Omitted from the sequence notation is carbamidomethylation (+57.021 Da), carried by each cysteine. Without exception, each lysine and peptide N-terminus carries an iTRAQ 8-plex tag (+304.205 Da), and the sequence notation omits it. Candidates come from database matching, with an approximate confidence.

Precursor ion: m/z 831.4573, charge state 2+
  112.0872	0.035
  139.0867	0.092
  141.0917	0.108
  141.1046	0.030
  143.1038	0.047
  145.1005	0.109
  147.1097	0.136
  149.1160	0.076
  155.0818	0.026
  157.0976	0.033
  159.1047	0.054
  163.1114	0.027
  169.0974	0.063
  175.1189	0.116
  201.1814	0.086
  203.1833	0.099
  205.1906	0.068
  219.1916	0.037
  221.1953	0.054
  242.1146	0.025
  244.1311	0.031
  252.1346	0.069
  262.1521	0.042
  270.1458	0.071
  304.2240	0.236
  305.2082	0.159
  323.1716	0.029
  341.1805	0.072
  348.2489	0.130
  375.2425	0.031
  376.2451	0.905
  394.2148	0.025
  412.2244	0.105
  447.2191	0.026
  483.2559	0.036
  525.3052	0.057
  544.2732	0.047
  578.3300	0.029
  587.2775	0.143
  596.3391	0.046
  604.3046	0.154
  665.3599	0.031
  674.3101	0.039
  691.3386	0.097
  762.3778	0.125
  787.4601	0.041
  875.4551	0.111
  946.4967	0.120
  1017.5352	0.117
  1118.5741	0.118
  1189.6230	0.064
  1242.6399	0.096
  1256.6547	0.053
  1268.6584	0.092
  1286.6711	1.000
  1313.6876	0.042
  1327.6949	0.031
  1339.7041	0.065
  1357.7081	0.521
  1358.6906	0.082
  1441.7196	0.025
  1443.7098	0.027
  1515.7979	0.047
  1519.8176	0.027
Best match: APATAALASPGSTSR (prob. 99%)
Modified residues: only the fixed ones; Mass error: -3.0 ppm; Matched intensity: 57%; Cleavages seen: 11 of 14; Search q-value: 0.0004; Observed mass: 1660.900 Da
Identified fragments:
m/z 175.1189: y(1)
m/z 262.1521: y(2)
m/z 604.3046: y(6)
m/z 691.3386: y(7)
m/z 762.3778: y(8)
m/z 875.4551: y(9)
m/z 946.4967: y(10)
m/z 1017.5352: y(11)
m/z 1118.5741: y(12)
m/z 1189.6230: y(13)
m/z 1286.6711: y(14)
m/z 376.2451: b(1)
m/z 787.4601: b(6)
m/z 587.2775: y(6)-NH3
m/z 674.3101: y(7)-NH3
m/z 1268.6584: y(14)-H2O
m/z 348.2489: a(1)
m/z 155.0818: int PG
m/z 169.0974: int PA
m/z 242.1146: int SPG
m/z 244.1311: int ATA
m/z 252.1346: int PAT-H2O
m/z 270.1458: int PAT
m/z 341.1805: int PATA
m/z 525.3052: int PATAAL
m/z 112.0872: imm R-NH3

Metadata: Organism of origin: Capra hircus. The proteins underwent trypsin digestion. Acquisition was done on Q Exactive HF.